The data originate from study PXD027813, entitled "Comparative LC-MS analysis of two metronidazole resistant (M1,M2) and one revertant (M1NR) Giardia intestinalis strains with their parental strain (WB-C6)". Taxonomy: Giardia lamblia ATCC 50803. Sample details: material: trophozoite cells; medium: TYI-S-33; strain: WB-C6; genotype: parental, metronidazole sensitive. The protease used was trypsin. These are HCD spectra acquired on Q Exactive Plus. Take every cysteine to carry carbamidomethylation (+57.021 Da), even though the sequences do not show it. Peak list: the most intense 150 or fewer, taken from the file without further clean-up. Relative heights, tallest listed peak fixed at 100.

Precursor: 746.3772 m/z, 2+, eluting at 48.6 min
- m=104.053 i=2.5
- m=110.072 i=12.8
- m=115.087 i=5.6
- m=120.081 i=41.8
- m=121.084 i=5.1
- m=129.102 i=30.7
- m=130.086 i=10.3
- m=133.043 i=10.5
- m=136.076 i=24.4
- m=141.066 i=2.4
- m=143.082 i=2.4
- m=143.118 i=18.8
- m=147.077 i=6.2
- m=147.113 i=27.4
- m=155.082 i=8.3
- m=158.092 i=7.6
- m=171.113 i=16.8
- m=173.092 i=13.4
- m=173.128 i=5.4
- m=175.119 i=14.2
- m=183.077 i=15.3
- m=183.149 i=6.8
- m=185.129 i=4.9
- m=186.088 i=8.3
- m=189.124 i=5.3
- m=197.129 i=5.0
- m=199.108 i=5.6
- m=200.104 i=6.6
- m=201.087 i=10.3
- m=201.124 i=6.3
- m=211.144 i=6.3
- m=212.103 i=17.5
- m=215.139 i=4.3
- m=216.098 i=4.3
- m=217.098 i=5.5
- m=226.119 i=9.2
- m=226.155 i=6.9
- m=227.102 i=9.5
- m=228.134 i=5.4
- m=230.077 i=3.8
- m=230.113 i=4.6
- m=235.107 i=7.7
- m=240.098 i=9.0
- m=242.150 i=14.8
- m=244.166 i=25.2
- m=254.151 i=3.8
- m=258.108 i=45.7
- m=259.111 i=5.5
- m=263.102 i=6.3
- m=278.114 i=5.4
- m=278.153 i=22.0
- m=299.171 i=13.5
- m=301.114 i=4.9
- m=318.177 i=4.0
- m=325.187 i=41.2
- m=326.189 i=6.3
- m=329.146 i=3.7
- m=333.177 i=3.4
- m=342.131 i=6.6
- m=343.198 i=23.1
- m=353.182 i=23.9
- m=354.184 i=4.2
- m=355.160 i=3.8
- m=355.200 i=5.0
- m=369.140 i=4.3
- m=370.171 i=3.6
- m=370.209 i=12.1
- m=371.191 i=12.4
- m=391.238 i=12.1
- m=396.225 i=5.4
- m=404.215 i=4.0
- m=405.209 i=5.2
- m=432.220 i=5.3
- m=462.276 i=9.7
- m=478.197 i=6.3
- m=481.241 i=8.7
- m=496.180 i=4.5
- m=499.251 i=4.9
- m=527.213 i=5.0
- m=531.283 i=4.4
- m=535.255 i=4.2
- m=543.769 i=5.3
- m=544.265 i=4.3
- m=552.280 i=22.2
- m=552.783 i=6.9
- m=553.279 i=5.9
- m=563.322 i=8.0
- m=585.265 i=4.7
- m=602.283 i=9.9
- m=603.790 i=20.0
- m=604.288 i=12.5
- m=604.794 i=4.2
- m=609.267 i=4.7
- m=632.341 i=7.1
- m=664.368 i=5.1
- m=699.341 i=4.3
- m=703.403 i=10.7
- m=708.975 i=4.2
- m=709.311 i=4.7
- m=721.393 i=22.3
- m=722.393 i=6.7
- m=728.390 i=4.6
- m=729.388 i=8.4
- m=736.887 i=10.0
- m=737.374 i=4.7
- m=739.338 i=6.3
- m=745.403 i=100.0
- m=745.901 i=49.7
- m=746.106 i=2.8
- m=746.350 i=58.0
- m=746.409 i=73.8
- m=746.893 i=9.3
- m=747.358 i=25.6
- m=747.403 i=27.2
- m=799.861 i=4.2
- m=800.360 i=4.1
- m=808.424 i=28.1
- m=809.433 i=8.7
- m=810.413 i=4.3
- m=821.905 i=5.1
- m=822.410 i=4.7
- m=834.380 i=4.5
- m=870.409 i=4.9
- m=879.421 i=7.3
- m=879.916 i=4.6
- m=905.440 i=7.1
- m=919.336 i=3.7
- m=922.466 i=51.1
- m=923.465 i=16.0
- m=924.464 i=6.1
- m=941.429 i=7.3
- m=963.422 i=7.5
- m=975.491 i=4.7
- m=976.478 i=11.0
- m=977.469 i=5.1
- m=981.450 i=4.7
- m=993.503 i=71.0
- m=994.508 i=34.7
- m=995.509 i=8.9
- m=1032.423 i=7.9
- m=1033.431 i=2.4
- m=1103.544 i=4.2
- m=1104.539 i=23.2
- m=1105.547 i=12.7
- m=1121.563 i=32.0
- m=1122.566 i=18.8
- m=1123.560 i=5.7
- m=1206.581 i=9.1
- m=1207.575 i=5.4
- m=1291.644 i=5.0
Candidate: EAGLQANSGTTALMK 99%
Elemental formula: C61H106N18O23S
Theoretical neutral mass: 1490.7399 Da
Mass error: -0.0 ppm
Explained intensity: 45%
Protein: Ankyrin repeat protein 1 (GL50803_0017568, A0A644F7J0)
Location: 381-395
Taxon: Giardia intestinalis
Order not fixed by the main ion series: E1-A2
Peak assignments: 104.05: M immonium; 129.10: y1-18; 130.09: y1-17; 143.12: int. GL-28; 147.11: y1; 158.09: int. AN-28; 171.11: int. GL; 173.09: a2; 183.08: b2-18; 185.13: int. AL; 186.09: int. AN; 200.10: int. QA; 201.09: b2; 230.11: a3; 240.10: b3-18; 242.15: int. LQ; 258.11: b3; 259.11: b3 13C; 278.15: y2; 299.17: int. GLQ; 343.20: a4; 353.18: b4-18; 354.18: b4-18 13C; 370.21: int. AGLQ; 371.19: b4; 391.24: y3; 462.28: y4; 481.24: b5-18; 499.25: b5; 552.28: b6-18; 553.28: b6-18 13C; 563.32: y5; 664.37: y6; 721.39: y7; 722.39: y7 13C; 737.37: precursor-18(2+); 808.42: y8; 809.43: y8 13C; 905.44: y9-17; 922.47: y9; 923.47: y9 13C; 924.46: y9 13C2; 975.49: y10-18; 976.48: y10-17; 993.50: y10; 994.51: y10 13C; 995.51: y10 13C2; 1103.54: y11-18; 1104.54: y11-17; 1105.55: y11-17 13C; 1121.56: y11; 1122.57: y11 13C; 1123.56: y11 13C2